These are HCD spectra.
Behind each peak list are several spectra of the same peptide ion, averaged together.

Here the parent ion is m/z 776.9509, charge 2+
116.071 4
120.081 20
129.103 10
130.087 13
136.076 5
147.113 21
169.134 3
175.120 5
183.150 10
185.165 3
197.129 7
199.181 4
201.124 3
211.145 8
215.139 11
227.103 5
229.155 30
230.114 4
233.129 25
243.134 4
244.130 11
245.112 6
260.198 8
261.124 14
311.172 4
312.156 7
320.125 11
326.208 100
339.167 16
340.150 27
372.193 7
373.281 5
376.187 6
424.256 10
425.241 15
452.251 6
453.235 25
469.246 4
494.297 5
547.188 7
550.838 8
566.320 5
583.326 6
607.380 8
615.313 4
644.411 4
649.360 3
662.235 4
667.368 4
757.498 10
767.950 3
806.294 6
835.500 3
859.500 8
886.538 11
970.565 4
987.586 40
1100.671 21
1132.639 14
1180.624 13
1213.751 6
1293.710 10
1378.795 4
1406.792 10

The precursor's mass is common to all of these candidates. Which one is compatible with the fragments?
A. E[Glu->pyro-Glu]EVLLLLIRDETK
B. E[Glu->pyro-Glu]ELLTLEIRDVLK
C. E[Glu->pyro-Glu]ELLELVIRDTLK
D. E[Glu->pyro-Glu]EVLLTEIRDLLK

D

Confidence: 0.99
Explained peaks: 147.113 (y1), 260.198 (y2), 373.281 (y3), 644.411 (y5), 757.498 (y6), 886.538 (y7), 987.586 (y8), 494.297 (y8(2+)), 1100.671 (y9), 550.838 (y9(2+)), 1213.751 (y10), 607.380 (y10(2+)), 340.150 (b3), 453.235 (b4), 566.320 (b5), 667.368 (b6), 1180.624 (b10), 1293.710 (b11), 1406.792 (b12), 129.103 (y1-H2O), 130.087 (y1-NH3), 970.565 (y8-NH3), 649.360 (b6-H2O), 312.156 (a3), 425.241 (a4), 1378.795 (a12), 767.950 (parent-H2O(2+))